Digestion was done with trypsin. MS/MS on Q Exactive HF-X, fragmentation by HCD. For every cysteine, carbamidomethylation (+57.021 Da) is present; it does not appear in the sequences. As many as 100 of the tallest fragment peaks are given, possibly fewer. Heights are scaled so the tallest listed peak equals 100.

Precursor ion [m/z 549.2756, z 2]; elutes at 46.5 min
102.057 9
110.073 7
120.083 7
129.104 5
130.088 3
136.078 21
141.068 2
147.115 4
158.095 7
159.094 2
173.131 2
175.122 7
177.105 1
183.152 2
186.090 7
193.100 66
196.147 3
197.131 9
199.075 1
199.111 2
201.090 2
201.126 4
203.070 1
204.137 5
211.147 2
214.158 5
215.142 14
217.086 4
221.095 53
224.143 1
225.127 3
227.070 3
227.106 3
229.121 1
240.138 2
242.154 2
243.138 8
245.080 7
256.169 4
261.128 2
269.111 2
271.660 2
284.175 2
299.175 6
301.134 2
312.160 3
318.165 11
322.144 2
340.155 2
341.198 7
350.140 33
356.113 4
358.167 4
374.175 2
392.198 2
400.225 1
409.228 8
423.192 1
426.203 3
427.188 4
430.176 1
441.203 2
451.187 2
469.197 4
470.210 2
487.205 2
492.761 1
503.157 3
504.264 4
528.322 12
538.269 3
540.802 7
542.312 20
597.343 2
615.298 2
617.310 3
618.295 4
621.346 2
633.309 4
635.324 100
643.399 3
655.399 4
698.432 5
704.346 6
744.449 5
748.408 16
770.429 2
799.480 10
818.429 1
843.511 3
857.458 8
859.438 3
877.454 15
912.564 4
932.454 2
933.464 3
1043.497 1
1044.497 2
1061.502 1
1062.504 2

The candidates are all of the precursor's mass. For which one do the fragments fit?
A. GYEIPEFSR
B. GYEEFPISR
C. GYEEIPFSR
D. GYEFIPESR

Answer A: GYEIPEFSR.

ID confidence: 99%
Fragment matches: 175.12 y1; 409.23 y3; 538.27 y4; 635.32 y5; 318.17 y5++; 748.41 y6; 877.45 y7; 221.10 b2; 350.14 b3; 158.10 y1-NH3; 392.20 y3-NH3; 261.13 y4-NH3++; 617.31 y5-H2O; 618.30 y5-NH3; 859.44 y7-H2O; 193.10 a2; 322.14 a3; 183.15 internal IP-CO; 199.11 internal PE-CO; 211.15 internal IP; 215.14 internal EI-CO; 225.13 internal EI-H2O; 227.11 internal PE; 243.14 internal EI; 374.18 internal PEF; 102.06 immonium E; 120.08 immonium F; 136.08 immonium Y
Apparently also in the isolation window: NALTGLPIGGGK (2+, m/z 549.33): 147.12 y1; 186.09 b2; 204.14 y2; 299.18 b3; 400.23 b4; 528.32 y6; 698.43 y8; 799.48 y9; 912.56 y10